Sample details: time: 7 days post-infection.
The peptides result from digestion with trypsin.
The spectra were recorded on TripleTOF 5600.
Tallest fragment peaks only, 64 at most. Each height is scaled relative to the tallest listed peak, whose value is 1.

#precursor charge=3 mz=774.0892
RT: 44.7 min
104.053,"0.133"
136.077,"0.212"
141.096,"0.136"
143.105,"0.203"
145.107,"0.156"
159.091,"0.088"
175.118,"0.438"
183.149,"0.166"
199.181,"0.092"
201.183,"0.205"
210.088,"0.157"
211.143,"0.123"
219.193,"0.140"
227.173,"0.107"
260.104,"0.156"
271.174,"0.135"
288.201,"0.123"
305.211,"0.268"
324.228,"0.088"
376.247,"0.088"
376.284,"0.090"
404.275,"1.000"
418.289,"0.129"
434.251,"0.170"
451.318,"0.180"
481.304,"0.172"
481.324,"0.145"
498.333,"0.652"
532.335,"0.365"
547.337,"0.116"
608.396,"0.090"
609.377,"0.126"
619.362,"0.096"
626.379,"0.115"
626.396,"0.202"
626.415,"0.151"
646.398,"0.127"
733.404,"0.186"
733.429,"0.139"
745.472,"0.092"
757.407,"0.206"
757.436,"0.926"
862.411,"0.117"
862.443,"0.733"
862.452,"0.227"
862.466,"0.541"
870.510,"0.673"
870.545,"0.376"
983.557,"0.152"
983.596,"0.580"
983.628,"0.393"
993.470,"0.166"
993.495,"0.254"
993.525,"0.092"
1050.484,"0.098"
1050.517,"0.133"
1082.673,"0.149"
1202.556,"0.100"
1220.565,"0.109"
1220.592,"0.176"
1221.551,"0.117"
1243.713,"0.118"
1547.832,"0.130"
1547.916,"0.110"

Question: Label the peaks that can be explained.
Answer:
mz,ion
104.053,imm M
175.118,y_1
183.149,int PI-CO
211.143,int PI
227.173,int LI
260.104,int MQ
271.174,y_2-NH3
288.201,y_2
305.211,tag ion
324.228,int PIL
376.284,a_1
404.275,b_1
481.304,y_4-NH3
498.333,y_4
532.335,b_2
609.377,y_5-NH3
619.362,b_3
626.396,y_5
733.404,b_4
757.436,y_6
862.452,b_5
870.510,y_7
983.596,y_8
993.495,b_6
1050.517,b_7
1082.673,y_9
1220.592,b_9-H2O
1221.551,b_9-NH3

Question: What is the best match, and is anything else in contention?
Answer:
  [+304.2054]-VQSNEMGTSVLIMQPILR [99%]